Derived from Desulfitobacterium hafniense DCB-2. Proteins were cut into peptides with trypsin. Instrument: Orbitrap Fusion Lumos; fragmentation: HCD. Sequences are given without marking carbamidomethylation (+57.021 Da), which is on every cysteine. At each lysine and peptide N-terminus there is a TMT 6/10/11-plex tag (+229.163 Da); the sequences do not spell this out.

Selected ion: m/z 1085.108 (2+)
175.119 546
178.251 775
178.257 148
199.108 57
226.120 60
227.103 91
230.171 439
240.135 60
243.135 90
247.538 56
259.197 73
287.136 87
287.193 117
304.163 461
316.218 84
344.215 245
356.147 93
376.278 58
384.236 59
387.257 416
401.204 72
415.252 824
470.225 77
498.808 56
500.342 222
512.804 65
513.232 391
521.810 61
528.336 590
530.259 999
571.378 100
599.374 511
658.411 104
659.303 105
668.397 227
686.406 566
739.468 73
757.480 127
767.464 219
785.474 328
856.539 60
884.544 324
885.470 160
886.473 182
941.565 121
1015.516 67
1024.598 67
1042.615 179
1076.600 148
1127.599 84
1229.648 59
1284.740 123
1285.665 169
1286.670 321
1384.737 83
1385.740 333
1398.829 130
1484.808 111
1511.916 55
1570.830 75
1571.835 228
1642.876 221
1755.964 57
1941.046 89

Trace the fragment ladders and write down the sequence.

Since the precursor at m/z 1085.108 has charge 2+, its neutral mass is 2168.201 Da.

y series | from C-terminus | start H2O + H+ (19.018):
y1 175.119: +156.101 = R
y2 304.163: +129.044 = E
y4 530.259: +226.096 = a gap consistent with E + P
y5 659.303: +129.044 = E
y7 885.470: +226.167 = a gap consistent with L/I + L/I
y9 1127.599: +242.129 = a gap consistent with E + L/I
y11 1285.665: +158.066 = a gap consistent with A + S, or G + T
y12 1384.737: +99.072 = V
y? 1570.830: +186.093 = a gap consistent with W, or S + V
From the final y ion to the full peptide (MH+): 598.38 = an unread stretch

b ions: N-terminus first, starting mass one proton (1.007):
b1 287.193: +286.186 = G with the terminal +229.16
b2 344.215: +57.022 = G
b3 415.252: +71.037 = A
b4 528.336: +113.084 = L/I
b5 599.374: +71.038 = A
b6 686.406: +87.032 = S
b7 785.474: +99.068 = V
b8 884.544: +99.070 = V
b9 941.565: +57.021 = G
b10 1042.615: +101.050 = T
b12 1284.740: +242.125 = a gap consistent with E + L/I

From these steps alone: GGALASVVGT{242.125}{226.167}E{226.096}ER. I and L are not distinguished.

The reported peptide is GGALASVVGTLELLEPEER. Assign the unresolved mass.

242.125 Da is LE, whose residues add up to 242.127.
226.167 Da is LL, whose residues add up to 226.168.
226.096 Da is PE, whose residues add up to 226.095.
Whole peptide: calculated 2168.189 Da, measured 2168.201.

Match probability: 99%
Peak assignments: 175.119: y1, 304.163: y2, 530.259: y4, 659.303: y5, 885.470: y7, 1127.599: y9, 1285.665: y11, 1384.737: y12, 1570.830: y14, 287.193: b1, 344.215: b2, 415.252: b3, 528.336: b4, 599.374: b5, 686.406: b6, 785.474: b7, 884.544: b8, 941.565: b9, 1042.615: b10, 1284.740: b12, 287.136: y2-NH3, 513.232: y4-NH3, 668.397: b6-H2O, 767.464: b7-H2O, 1024.598: b10-H2O, 259.197: a1, 316.218: a2, 387.257: a3, 500.342: a4, 571.378: a5, 658.411: a6, 757.480: a7, 1076.600: p-NH3++, 199.108: int EP-CO, 227.103: int EP, 243.135: int LE, 356.147: int EPE, 401.204: int GTLE, 230.171: whole tag